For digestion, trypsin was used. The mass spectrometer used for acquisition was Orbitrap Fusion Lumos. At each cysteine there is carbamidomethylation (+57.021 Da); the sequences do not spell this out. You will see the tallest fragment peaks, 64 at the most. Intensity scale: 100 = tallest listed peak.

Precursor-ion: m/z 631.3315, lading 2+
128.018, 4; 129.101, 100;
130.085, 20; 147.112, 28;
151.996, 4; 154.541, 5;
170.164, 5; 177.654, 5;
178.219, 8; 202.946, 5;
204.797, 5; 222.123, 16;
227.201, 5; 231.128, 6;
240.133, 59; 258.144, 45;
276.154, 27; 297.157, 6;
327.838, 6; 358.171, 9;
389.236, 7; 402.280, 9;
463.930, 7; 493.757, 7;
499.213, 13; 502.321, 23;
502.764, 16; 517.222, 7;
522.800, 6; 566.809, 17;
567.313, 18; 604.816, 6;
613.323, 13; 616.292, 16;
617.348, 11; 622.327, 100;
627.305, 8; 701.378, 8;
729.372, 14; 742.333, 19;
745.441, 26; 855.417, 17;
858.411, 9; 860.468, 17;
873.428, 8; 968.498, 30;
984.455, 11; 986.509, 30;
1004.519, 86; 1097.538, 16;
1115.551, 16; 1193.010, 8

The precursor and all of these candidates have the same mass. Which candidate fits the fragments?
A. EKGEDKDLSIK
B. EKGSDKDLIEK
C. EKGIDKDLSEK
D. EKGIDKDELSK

It's B: EKGSDKDLIEK. Compare the matched b and y ions: 6 for A, 16 for B, 9 for C and 6 for D.

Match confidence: 99%
Annotated peaks: 129.101: y1-H2O, 130.085: y1-NH3, 147.112: y1, 240.133: b2-H2O, 258.144: b2, 276.154: y2, 297.157: b3-H2O, 389.236: y3, 493.757: b9 2+, 499.213: b5-H2O, 502.321: y4, 502.764: y9 2+, 517.222: b5, 566.809: y10 2+, 567.313: y10 2+ iso1, 617.348: y5, 622.327: parent-H2O 2+, 627.305: b6-H2O, 742.333: b7-H2O, 745.441: y6, 855.417: b8-H2O, 860.468: y7, 873.428: b8, 968.498: b9-H2O, 986.509: b9, 1004.519: y9, 1097.538: b10-H2O, 1115.551: b10